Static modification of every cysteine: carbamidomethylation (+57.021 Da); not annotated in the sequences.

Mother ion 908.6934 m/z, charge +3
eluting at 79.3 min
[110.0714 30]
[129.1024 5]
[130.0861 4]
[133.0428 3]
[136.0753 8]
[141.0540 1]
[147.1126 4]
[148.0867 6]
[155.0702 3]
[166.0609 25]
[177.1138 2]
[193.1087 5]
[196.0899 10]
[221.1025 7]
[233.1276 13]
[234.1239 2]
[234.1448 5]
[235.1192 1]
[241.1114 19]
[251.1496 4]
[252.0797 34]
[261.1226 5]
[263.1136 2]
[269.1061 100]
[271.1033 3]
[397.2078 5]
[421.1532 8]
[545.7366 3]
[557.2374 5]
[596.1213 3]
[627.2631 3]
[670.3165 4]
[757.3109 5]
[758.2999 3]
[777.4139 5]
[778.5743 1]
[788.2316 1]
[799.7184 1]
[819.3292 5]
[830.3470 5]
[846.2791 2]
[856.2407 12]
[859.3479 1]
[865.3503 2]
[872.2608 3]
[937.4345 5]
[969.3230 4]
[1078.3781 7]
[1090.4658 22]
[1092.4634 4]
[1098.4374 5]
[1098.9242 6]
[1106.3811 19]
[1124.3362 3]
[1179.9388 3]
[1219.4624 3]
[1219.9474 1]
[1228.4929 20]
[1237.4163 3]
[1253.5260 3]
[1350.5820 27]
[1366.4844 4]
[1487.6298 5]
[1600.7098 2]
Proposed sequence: MHPYCCCDLHPYPYCLCYSK
Probability: 0.99
Mods: only the fixed ones | Theoretical neutral mass: 2723.0558 Da | Share of listed intensity explained: 66% | Taxon: Homo sapiens | Neutral mass: 2723.058 Da
What each peak is: y1 = 147.1126, y2 = 234.1448, y3 = 397.2078, y4 = 557.2374, y5 = 670.3165, y6 = 830.3470, y8 = 1090.4658, y8²⁺ = 545.7366, y9 = 1253.5260, y9²⁺ = 627.2631, y10 = 1350.5820, y11 = 1487.6298, y12 = 1600.7098, y16²⁺ = 1098.4374, y17²⁺ = 1179.9388, y18²⁺ = 1228.4929, b2 = 269.1061, b8 = 1124.3362, b9 = 1237.4163, y1-H2O = 129.1024, y1-NH3 = 130.0861, y18-H2O²⁺ = 1219.4624, a2 = 241.1114, int(PY-CO) = 233.1276, int(HP) = 235.1192, int(LH) = 251.1496, int(PY) = 261.1226, int(PYC) = 421.1532, int(CCCD) = 596.1213, int(PYCCCD) = 856.2407, immonium H = 110.0714, immonium C(cam) = 133.0428, immonium Y = 136.0753

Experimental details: The analysed material came from Homo sapiens. Conditions of this sample: material: ejaculated spermatozoa. Fragmentation method: HCD.